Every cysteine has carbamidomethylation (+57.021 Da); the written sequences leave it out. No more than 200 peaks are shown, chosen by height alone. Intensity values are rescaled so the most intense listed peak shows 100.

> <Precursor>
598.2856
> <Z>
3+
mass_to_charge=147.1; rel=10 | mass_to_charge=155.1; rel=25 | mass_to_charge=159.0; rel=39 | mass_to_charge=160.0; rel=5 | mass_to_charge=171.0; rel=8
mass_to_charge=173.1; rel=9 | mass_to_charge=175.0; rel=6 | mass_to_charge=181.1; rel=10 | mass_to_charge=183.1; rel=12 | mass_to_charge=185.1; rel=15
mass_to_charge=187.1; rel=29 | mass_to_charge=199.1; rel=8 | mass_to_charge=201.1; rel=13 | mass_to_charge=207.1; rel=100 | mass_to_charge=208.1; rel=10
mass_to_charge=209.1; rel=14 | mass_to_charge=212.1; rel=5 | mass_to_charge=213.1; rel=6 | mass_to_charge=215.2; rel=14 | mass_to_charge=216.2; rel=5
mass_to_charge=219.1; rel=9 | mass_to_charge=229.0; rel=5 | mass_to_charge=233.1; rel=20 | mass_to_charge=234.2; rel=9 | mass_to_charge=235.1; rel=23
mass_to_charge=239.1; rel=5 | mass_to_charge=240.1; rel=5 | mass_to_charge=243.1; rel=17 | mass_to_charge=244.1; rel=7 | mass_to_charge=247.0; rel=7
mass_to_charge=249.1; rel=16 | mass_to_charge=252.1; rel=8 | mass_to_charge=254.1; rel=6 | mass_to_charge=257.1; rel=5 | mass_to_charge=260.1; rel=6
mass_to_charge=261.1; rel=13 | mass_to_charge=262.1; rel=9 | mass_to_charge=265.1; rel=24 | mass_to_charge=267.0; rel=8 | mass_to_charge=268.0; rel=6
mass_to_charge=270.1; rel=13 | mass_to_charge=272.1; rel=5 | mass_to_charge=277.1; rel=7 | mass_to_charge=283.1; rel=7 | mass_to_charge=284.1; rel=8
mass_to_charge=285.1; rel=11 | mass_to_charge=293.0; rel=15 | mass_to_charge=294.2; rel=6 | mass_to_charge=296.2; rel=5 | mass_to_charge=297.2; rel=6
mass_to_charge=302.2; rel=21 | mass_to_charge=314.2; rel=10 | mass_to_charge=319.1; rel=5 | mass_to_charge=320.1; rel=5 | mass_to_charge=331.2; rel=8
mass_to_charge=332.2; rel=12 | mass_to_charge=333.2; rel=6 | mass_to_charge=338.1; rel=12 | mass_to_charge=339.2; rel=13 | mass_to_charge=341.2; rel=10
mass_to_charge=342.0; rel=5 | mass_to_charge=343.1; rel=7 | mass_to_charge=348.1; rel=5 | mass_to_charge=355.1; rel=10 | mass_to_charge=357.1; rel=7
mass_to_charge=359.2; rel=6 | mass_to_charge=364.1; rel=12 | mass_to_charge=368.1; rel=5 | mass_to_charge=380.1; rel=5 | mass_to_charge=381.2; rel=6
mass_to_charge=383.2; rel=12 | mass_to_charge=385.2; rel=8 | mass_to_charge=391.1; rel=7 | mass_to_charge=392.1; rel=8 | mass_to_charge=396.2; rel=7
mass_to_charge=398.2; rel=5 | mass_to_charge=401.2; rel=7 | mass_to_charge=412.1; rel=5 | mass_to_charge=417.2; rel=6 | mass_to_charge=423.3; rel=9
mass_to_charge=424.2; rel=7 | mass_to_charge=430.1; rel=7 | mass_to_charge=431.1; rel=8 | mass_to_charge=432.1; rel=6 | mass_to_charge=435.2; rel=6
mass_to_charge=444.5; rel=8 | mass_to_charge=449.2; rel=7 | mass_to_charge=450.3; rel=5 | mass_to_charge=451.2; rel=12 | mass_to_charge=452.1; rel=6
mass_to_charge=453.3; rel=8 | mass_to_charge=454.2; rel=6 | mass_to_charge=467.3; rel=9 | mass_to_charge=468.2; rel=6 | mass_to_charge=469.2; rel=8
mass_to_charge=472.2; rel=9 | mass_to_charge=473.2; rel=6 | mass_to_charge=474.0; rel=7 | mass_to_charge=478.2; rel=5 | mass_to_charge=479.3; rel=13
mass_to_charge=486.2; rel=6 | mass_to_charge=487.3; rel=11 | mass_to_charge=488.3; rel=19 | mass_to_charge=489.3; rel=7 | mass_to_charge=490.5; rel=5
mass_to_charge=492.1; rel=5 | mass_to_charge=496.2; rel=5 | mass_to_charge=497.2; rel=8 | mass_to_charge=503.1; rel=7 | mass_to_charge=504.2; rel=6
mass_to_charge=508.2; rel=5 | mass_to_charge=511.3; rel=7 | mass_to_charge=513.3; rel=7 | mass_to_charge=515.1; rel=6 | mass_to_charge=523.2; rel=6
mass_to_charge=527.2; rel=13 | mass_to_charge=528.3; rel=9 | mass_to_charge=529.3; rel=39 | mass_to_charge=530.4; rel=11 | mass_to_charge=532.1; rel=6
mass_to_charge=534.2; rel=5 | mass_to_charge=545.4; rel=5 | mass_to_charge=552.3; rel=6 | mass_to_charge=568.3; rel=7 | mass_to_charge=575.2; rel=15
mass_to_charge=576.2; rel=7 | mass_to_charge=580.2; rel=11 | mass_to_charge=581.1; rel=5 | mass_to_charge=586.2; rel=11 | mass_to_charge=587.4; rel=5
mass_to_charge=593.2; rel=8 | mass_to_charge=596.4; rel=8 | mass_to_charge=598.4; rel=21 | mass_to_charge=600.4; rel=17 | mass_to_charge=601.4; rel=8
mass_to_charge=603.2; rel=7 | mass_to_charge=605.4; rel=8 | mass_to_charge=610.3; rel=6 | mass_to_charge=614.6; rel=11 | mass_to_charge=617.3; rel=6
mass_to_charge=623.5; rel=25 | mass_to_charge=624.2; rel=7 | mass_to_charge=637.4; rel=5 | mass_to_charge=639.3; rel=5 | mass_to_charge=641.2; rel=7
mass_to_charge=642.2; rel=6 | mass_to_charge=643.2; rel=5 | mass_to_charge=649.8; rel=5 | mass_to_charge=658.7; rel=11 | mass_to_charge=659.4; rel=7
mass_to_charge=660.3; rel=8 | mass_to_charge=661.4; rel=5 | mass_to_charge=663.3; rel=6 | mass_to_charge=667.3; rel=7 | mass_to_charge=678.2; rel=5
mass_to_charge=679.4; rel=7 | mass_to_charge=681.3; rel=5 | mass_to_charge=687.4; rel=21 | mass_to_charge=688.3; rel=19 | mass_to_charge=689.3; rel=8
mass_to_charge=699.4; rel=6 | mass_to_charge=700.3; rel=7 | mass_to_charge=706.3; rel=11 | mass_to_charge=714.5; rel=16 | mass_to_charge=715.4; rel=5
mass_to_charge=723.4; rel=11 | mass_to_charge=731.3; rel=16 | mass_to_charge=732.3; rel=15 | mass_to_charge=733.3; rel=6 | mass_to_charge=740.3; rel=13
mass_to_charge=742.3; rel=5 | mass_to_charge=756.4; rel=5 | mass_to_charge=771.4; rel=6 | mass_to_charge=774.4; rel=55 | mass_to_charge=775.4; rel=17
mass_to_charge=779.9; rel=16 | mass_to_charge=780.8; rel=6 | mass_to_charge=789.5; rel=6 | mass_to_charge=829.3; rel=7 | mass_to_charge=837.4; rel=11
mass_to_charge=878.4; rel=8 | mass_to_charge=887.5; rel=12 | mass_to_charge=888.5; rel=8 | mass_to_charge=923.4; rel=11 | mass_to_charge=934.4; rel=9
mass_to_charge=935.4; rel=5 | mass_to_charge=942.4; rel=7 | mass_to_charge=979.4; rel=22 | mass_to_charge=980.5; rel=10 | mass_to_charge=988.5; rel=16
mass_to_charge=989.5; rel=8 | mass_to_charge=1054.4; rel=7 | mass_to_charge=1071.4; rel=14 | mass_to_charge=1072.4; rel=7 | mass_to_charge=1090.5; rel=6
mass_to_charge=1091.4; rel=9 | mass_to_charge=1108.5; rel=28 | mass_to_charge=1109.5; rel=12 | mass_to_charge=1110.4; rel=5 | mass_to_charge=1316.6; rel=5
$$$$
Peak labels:
y1: 155.1
y2: 302.2
y3: 488.3
y4: 617.3
y5: 731.3
y6: 878.4
y7: 979.4
y8: 1108.5
y9²⁺: 623.5
y10: 1316.6
y10²⁺: 658.7
y11²⁺: 723.4
y12²⁺: 779.9
b2: 235.1
b3: 348.1
y2-H2O: 284.1
a2: 207.1
imm. W: 159.0
y3+i: 489.3
y7+i: 980.5
y8+i: 1109.5
Top candidate: AYLEAHETFNEWFK[Label:13C(6)15N(2)]
Confidence: very high, 99%
Other contenders: nothing close
PTMs: a heavy SILAC label on K14
Elemental formula: C79[13C]6H113N17[15N]2O24
Theoretical neutral mass: 1791.8348 Da
Error: +0.1 ppm
Matched intensity: 21%
Residues the ladder does not order: A1-Y2

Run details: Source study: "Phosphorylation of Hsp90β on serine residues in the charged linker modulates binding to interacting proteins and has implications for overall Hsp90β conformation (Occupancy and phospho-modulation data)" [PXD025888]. The biological material was derived from Homo sapiens. Acquired on Orbitrap Fusion. MS2 resolution: low (0.5 m/z tolerance).